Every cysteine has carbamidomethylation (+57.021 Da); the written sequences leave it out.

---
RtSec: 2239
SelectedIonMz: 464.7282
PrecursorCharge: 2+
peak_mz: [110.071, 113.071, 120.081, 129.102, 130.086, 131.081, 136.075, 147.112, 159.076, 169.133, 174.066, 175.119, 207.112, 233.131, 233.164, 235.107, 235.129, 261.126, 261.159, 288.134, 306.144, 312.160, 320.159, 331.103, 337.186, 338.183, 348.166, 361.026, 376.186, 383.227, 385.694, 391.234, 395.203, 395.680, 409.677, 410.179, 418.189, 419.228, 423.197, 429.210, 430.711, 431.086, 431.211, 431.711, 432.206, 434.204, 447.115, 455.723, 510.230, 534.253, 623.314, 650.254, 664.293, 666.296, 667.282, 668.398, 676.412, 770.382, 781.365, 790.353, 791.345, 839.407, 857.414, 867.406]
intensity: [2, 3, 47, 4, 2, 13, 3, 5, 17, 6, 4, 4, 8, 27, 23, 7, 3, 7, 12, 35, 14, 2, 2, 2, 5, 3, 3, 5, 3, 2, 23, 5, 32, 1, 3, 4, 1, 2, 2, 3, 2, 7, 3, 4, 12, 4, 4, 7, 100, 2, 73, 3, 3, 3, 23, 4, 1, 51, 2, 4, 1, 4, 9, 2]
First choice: ASFIDGYR - 0.75; alternatively ASFLDGYR - 0.25
Leucine and isoleucine cannot be told apart here.
Peak identities, taking the likeliest candidate:
510.23	y4
623.31	y5
770.38	y6
120.08	imm(F)
288.13	b3-H2O
395.20	y3
233.16	FI-CO internal
385.69	y6++
159.08	b2
306.14	b3
131.08	a2
261.16	FI internal
857.41	y7
207.11	SF-CO internal
455.72	precursor-H2O++
235.11	SF internal
391.23	a4
175.12	y1
839.41	y7-H2O
429.21	y7++
376.19	FID internal
338.18	y2
136.08	imm(Y)
419.23	b4
312.16	y5++
534.25	b5

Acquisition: Biological source: Homo sapiens. Precursors were fragmented using HCD.